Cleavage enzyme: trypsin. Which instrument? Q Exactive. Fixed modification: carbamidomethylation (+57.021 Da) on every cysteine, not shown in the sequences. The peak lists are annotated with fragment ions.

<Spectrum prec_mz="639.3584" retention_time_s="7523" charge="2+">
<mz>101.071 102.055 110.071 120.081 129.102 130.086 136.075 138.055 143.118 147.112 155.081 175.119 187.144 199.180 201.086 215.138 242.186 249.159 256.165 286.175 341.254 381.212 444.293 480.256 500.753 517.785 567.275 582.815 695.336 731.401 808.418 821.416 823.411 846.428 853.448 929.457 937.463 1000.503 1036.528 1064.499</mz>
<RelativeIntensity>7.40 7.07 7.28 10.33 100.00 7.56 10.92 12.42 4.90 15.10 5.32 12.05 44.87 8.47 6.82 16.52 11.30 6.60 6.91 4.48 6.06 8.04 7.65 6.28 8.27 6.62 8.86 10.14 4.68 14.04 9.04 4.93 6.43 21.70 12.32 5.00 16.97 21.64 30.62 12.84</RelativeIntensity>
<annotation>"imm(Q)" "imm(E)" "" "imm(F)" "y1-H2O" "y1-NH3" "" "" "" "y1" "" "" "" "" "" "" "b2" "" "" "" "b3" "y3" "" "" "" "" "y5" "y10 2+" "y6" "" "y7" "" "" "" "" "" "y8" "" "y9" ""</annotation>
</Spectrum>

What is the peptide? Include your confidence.
IKVELQGESFK (99%)

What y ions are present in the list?
y1, y3, y5, y6, y7, y8, y9 and y10.

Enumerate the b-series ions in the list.
b2 and b3.